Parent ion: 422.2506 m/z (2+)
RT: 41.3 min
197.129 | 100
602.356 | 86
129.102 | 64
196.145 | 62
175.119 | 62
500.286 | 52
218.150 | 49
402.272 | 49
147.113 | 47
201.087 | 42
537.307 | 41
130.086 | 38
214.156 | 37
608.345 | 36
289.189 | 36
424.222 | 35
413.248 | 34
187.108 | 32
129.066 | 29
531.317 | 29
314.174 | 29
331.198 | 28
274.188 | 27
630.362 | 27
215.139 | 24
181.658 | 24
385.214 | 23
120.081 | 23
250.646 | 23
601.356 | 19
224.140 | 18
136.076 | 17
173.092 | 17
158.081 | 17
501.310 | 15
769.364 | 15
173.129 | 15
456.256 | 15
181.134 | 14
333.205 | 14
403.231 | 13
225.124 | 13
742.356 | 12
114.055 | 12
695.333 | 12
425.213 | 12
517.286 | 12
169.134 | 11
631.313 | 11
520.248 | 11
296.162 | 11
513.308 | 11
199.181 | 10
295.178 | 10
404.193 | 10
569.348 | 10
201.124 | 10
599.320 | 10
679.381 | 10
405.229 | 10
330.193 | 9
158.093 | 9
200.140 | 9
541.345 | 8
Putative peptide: QIAELAAK
Reliability: secure
Chemical formula: C37H66N10O12
Explained intensity: 43%
Bond coverage: 6 of 7
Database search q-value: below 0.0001
Protein match: NADPH-dependent FMN reductase-like domain-containing protein (Rv3054c, P95105)
Protein positions: 25-32
Stretches of unproven order: Q1-I2
Peak labels: {"129.102": "y1-H2O", "130.086": "y1-NH3", "147.113": "y1", "200.140": "y2-H2O", "201.124": "y2-NH3", "214.156": "a2", "218.150": "y2", "224.140": "b2-H2O", "225.124": "b2-NH3", "289.189": "y3", "295.178": "b3-H2O", "296.162": "b3-NH3", "314.174": "int IAE", "402.272": "y4", "413.248": "precursor-H2O++", "424.222": "b4-H2O", "513.308": "y5-H2O", "531.317": "y5", "537.307": "b5-H2O", "602.356": "y6", "608.345": "b6-H2O", "679.381": "b7-H2O"}

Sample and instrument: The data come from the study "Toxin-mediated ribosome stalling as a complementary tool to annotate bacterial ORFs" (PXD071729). Biological source: Mycobacterium tuberculosis H37Rv. Proteolysis: trypsin. Spectrometer: Orbitrap Eclipse.